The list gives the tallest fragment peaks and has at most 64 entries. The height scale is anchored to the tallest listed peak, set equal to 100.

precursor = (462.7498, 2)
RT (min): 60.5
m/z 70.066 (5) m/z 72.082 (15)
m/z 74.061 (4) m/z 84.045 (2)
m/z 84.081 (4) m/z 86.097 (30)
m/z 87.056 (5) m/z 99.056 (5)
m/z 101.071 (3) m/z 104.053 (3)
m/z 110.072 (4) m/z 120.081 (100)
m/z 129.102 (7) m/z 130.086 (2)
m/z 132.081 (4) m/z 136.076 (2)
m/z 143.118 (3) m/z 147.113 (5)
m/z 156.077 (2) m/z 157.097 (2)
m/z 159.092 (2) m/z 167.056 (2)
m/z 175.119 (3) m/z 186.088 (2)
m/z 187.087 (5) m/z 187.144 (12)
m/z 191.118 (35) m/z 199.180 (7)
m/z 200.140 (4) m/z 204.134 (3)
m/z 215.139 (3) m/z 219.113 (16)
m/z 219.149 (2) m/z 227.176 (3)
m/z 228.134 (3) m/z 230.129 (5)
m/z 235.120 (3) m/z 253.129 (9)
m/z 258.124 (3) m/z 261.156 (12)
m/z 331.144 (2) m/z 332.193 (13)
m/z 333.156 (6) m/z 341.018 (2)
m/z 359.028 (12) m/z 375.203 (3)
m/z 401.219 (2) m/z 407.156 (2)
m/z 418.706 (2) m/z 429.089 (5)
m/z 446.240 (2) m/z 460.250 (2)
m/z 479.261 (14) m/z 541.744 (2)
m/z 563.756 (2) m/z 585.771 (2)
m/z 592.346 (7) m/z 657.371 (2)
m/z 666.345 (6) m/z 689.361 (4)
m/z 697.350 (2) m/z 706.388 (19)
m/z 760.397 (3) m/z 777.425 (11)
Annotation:
147.11  y1
204.13  y2
261.16  y3
332.19  y4
479.26  y5
592.35  y6
706.39  y7
777.43  y8
219.11  b2
333.16  b3
446.24  b4
129.10  y1-H2O
130.09  y1-NH3
689.36  y7-NH3
760.40  y8-NH3
191.12  a2
186.09  internal AN
200.14  internal NL-CO
228.13  internal NL
375.20  internal NLF
84.08  K-NH3 immonium
86.10  L/I immonium
87.06  N immonium
120.08  F immonium
Rank 1: FANLFAGGK - 0.99
Elemental formula: C44H65N11O11
Precursor mass error: -1.6 ppm
Protein: 2-polyprenylphenol 6-hydroxylase (ubiB, A0A3G8M8Z3)
Protein positions: 42-50
Measured neutral mass: 923.485 Da
Order not shown by the fragments: none

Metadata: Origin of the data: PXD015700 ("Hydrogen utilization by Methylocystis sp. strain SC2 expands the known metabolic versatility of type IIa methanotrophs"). Organism: Methylocystis hydrogenophila. The protein sample was treated with trypsin for digestion. MS instrument: Q Exactive.